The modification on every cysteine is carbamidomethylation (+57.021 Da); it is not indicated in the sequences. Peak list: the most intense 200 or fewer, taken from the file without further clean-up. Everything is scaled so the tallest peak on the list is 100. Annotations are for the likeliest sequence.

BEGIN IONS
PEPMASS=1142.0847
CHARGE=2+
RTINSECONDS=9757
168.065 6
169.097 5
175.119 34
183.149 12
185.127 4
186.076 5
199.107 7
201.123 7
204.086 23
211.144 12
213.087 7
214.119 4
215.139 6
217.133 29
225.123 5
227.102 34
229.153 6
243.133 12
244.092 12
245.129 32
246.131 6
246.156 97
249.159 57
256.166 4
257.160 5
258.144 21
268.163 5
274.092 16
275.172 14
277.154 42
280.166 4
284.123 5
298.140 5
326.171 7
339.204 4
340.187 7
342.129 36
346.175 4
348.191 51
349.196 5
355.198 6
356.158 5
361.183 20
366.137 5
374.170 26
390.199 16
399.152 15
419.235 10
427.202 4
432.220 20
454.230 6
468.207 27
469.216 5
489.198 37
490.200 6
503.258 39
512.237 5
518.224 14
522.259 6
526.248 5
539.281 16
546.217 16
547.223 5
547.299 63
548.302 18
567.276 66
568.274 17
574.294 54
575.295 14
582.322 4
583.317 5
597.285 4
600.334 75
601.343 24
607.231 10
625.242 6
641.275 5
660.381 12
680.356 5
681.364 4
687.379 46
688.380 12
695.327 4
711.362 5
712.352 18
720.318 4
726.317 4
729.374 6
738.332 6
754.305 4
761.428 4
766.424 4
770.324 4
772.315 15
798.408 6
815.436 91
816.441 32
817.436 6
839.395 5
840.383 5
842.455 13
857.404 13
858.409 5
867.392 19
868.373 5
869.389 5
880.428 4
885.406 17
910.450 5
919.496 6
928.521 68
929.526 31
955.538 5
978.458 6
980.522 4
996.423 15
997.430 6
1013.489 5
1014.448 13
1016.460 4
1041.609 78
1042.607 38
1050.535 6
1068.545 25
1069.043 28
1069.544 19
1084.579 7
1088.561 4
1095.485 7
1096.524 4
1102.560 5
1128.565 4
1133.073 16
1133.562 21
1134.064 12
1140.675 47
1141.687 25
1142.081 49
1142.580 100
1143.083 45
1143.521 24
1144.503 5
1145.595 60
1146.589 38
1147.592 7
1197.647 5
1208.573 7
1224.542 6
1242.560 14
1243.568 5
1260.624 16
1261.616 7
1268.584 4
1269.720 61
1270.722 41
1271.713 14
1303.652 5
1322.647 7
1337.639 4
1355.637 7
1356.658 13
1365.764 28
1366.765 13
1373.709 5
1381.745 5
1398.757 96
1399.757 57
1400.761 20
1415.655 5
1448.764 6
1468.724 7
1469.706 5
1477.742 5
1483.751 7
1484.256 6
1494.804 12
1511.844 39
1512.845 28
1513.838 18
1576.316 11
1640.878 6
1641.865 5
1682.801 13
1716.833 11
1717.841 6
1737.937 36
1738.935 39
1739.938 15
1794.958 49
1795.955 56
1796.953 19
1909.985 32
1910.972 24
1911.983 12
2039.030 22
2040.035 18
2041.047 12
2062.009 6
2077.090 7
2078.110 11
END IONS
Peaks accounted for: 175.12 [y1], 185.13 [LA internal], 199.11 [PE-CO internal], 214.12 [AAA internal], 215.14 [EL-CO internal], 217.13 [a2], 225.12 [EL-H2O internal], 227.10 [PE internal], 243.13 [EL internal], 245.13 [b2], 246.13 [b2 isotope], 246.16 [y2], 256.17 [LAA internal], 284.12 [GPE internal], 340.19 [PEL internal], 342.13 [PED internal], 346.18 [a3], 356.16 [b3-H2O], 361.18 [y3], 374.17 [b3], 399.15 [PEDG internal], 432.22 [y4], 489.20 [b4], 490.20 [b4 isotope], 503.26 [y5], 518.22 [a5], 546.22 [b5], 547.22 [b5 isotope], 574.29 [y6], 575.30 [y6 isotope], 625.24 [PEDGPE internal], 687.38 [y7], 688.38 [y7 isotope], 754.31 [b7-H2O], 772.32 [b7], 798.41 [y8-NH3], 815.44 [y8], 816.44 [y8 isotope], 857.40 [a8], 858.41 [a8 isotope], 867.39 [b8-H2O], 885.41 [b8], 928.52 [y9], 929.53 [y9 isotope], 996.42 [b9-H2O], 997.43 [b9-H2O isotope], 1014.45 [b9], 1041.61 [y10], 1042.61 [y10 isotope], 1068.55 [y20 2+], 1069.04 [y20 2+ isotope], 1069.54 [y20 2+ 2nd isotope], 1133.07 [prec-H2O 2+], 1142.08 [prec 2+], 1142.58 [prec 2+ isotope], 1143.08 [prec 2+ 2nd isotope], 1224.54 [b11-H2O], 1242.56 [b11], 1243.57 [b11 isotope], 1269.72 [y12], 1270.72 [y12 isotope], 1337.64 [b12-H2O], 1355.64 [b12], 1381.75 [y13-NH3], 1398.76 [y13], 1399.76 [y13 isotope], 1400.76 [y13 2nd isotope], 1468.72 [b13], 1494.80 [y14-NH3], 1511.84 [y14], 1512.85 [y14 isotope], 1513.84 [y14 2nd isotope], 1640.88 [y15], 1737.94 [y16], 1738.94 [y16 isotope], 1739.94 [y16 2nd isotope], 1794.96 [y17], 1795.96 [y17 isotope], 1796.95 [y17 2nd isotope], 1909.99 [y18], 2039.03 [y19], 2040.04 [y19 isotope], 2041.05 [y19 2nd isotope]
Proposed sequence: FPEDGPELEEVLIQLAAADAR (confidence 99%)
Modifications: none | Elemental formula: C101H159N25O35 | Theoretical neutral mass: 2282.1430 Da | Mass error: +5.2 ppm | Intensity explained: 60% | Cleavages seen: 19 of 20 | Species: Mus musculus | Order not shown by the fragments: E10-V11

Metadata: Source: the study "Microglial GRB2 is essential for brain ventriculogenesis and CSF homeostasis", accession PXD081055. The sample was prepared from Mus musculus. The protein sample was treated with trypsin for digestion. Precursors were fragmented using HCD; instrument: Q Exactive Plus.